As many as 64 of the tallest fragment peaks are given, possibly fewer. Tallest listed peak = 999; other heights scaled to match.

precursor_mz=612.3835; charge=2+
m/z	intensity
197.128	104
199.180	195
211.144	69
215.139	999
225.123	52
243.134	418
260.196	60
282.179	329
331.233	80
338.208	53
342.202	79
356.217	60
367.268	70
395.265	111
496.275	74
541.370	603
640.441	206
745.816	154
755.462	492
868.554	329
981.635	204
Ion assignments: 260.20 [y2 +IK], 331.23 [y3 +A], 541.37 [y5 +PL], 640.44 [y6 +V], 755.46 [y7 +D], 868.55 [y8 +I], 981.64 [y9 +I], 243.13 [b2 +EI], 356.22 [b3 +I], 225.12 [b2-H2O], 338.21 [b3-H2O], 215.14 [a2], 197.13 [internal VP], 211.14 [internal PL], 282.18 [internal PLA], 342.20 [internal IID], 395.27 [internal PLAI]
Peptide matches:
1. EIIIDVPLAIK | almost certain, 99%
Chemical formula: C58H102N12O16 | Backbone bonds with an ion: 7 of 10 | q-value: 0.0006 | Residues the ladder does not order: E1-I2, P7-L8, I10-K11

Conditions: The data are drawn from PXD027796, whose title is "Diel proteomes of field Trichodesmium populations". Conditions of this sample: organism: Trichodesmium; material: colonies of mixed morphology; setting: open ocean surface, subtropical Atlantic; extract: SDS protein extract, tryptic digest. Protein digestion was performed with trypsin. The instrument was Q Exactive HF.